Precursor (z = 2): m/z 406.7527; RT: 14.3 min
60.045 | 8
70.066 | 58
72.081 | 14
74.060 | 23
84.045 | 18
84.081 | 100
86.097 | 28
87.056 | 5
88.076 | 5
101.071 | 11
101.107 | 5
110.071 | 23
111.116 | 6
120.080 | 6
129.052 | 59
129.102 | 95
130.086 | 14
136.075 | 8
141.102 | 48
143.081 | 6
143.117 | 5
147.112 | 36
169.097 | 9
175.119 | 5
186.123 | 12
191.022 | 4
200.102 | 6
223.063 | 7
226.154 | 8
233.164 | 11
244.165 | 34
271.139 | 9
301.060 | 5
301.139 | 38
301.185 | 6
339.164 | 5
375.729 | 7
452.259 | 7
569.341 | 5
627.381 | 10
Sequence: [+57.0215]-KAQALPK
Posterior probability: 0.75
Alternative assignments: K[+57.0215]AQALPK (confidence 0.15)
These differ only in where the modification sits.
Measured neutral mass: 811.491 Da
Annotation, assuming the first: 70.07 imm(P) | 84.05 imm(Q-NH3) | 84.08 imm(K-NH3) | 86.10 imm(L/I) | 101.07 imm(Q) | 101.11 imm(K) | 129.10 y1-H2O | 130.09 y1-NH3 | 147.11 y1 | 186.12 b1 | 226.15 y2-H2O | 244.17 y2 | 271.14 int AQA | 569.34 b5 | 627.38 y6

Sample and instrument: Proteolysis: trypsin. Fragmentation was done with HCD.